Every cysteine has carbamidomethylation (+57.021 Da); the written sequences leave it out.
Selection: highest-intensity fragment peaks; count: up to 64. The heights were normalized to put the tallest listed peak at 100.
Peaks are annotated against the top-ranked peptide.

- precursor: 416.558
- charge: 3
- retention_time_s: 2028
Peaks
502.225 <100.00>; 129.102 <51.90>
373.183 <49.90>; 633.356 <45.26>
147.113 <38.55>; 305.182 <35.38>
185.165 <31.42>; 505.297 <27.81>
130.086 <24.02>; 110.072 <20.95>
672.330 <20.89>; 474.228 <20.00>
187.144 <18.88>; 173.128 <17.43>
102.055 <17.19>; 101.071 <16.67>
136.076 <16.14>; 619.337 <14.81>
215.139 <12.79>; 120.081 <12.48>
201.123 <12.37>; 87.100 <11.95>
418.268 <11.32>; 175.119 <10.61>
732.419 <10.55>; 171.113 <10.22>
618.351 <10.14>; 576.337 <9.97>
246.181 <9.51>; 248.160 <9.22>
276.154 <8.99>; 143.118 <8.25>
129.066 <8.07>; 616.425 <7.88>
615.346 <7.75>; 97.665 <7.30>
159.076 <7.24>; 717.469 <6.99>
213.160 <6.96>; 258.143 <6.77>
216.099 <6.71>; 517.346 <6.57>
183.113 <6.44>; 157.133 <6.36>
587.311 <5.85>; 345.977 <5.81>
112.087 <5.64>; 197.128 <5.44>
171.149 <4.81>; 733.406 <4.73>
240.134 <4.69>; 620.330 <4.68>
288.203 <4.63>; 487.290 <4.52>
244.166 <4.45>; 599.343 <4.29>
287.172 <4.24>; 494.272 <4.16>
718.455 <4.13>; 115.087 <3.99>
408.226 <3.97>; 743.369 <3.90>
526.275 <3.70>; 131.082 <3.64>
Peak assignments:
147.11: y1
248.16: y2
305.18: y3
418.27: y4
505.30: y5
576.34: y6
633.36: y7
373.18: b3
502.23: b4
672.33: b6
743.37: b7
129.10: y1-18
130.09: y1-17
287.17: y3-18
201.12: y4-17(2+)
487.29: y5-18
615.35: y7-18
474.23: a4
101.07: int GA-28
129.07: int GA
131.08: int AS-28
143.12: int LG-28
159.08: int AS
171.11: int LG
216.10: int GAS
240.13: int SIG-18
258.14: int SIG
102.06: imm(E)
112.09: imm(R-17)
Candidate: RTN[Deamidated]ELGASIGTK - near certain
Modified residues: deamidation on N3
Elemental formula: C51H90N16O20
Monoisotopic mass: 1246.6517 Da
Explained intensity: 64%
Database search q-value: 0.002

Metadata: Enzymatic digestion was performed using trypsin. The instrument was Q Exactive Plus, and the fragmentation method was HCD.